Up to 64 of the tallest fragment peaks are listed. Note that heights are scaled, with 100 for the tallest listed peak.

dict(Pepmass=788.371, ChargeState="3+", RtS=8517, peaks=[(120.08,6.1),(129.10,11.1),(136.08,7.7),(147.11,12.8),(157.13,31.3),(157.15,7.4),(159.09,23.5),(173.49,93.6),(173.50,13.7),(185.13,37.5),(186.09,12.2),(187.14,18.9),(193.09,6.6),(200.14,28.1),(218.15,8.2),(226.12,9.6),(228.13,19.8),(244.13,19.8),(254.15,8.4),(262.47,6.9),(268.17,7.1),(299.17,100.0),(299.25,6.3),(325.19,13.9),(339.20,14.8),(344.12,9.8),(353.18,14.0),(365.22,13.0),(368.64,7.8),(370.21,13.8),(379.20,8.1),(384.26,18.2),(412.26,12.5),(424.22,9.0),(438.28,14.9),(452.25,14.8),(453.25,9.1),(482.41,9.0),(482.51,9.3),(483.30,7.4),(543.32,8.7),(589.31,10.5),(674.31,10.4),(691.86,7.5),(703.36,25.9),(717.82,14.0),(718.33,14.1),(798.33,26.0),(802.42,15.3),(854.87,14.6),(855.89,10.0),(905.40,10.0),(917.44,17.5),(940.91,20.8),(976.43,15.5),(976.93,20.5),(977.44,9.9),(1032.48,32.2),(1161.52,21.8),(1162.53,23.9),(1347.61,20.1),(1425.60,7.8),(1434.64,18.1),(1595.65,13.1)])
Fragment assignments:
* 147.11 = y1 +K
* 218.15 = y2 +A
* 365.22 = y3 +F
* 452.25 = y4 +S
* 589.31 = y5 +H
* 703.36 = y6 +N
* 802.42 = y7 +V
* 917.44 = y8 +D
* 1032.48 = y9 +D
* 1161.52 = y10 +E
* 1347.61 = y11 +W
* 674.31 = y11(2+)
* 1434.64 = y12 +S
* 717.82 = y12(2+)
* 1595.65 = y13 +C(+58.01)
* 798.33 = y13(2+)
* 854.87 = y14(2+) +I
* 905.40 = y15(2+) +T
* 940.91 = y16(2+) +A
* 976.43 = y17(2+) +A
* 185.13 = b2 +LA
* 299.17 = b3 +N
* 412.26 = b4 +L
* 483.30 = b5 +A
* 129.10 = y1-H2O
* 200.14 = y2-H2O
* 157.13 = a2
* 384.26 = a4
* 186.09 = int(AN)
* 226.12 = int(AAT-H2O)
* 228.13 = int(NL)
* 244.13 = int(AAT)
* 370.21 = int(ANLA)
* 120.08 = imm. F
* 159.09 = imm. W
* 976.93 = y17(2+)+i
* 1162.53 = y10+i
Call: LANLAATIC(+58.01)SWEDDVNHSFAK
Probability correct: 0.99
Molecular formula: C103H155N27O35S | Theoretical neutral mass: 2362.0900 Da | Intensity explained: 67% | Measured neutral mass: 2362.091 Da

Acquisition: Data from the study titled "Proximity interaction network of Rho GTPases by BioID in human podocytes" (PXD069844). The sample was prepared from Homo sapiens. The proteins underwent trypsin digestion. Mass spectrometer: Orbitrap Fusion.